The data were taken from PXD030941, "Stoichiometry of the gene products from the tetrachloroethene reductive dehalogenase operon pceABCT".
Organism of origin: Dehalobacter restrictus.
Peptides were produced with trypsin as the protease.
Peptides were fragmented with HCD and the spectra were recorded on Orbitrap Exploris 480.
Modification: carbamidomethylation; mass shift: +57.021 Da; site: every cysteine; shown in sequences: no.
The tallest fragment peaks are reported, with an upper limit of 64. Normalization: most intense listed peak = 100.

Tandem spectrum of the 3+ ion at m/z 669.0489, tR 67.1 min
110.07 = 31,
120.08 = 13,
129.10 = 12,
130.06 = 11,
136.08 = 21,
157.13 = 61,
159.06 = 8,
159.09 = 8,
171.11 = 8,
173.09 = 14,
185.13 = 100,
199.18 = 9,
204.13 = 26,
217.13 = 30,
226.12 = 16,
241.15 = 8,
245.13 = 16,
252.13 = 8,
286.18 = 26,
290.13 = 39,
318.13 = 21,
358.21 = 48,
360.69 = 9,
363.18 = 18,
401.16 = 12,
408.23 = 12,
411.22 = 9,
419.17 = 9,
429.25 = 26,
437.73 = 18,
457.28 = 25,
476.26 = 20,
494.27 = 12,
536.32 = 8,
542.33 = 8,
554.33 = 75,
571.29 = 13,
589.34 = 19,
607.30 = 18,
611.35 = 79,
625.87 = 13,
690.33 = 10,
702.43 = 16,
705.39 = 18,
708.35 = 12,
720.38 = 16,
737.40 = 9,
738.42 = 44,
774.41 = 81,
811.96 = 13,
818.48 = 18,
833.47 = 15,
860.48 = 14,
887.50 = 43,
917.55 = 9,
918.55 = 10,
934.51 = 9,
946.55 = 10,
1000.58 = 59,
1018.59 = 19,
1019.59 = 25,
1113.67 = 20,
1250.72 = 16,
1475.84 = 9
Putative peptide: LATPFPQHILIYGPPGVGK
Est. probability: 0.99
Not ruled out: none found
PTMs: none; Elemental formula: C97H149N23O23; Monoisotopic mass: 2004.1197 Da; Explained intensity: 71%; From protein: endopeptidase La (lonC, A0A857DKA6); Location: 197-215; Observed mass: 2004.125 Da; Order taken from the database: L1-A2, P6-Q7, P15-V17, G18-K19
Assignments:
185.13  b2
774.41  y8
611.35  y7
554.33  y6
157.13  a2
1000.58  y10
738.42  y14(2+)
887.50  y9
110.07  H immonium
217.13  int PF-CO
286.18  b3
204.13  y2
457.28  y5
136.08  Y immonium
476.26  int PQHI
1113.67  y11
589.34  int PQHIL
363.18  int PQH
437.73  b8-H2O(2+)
607.30  int PFPQH
1250.72  y12
720.38  int PFPQHI
245.13  int PF
226.12  int PQ
702.43  int PQHILI
860.48  y16(2+)
173.09  int AT
120.08  F immonium
811.96  y15(2+)
625.87  y12(2+)
408.23  int PPGVG
494.27  b9-H2O(2+)
129.10  y1-H2O
737.40  b7-H2O
1475.84  y14
252.13  int GPP
Likely co-fragmented peptide: MWTVIYIAPNK (2+, m/z 668.36): b2 318.13, y3 358.21, b3 419.17, y4 429.25, y5 542.33, y6 705.39, y7 818.48, y8 917.55, y9 1018.59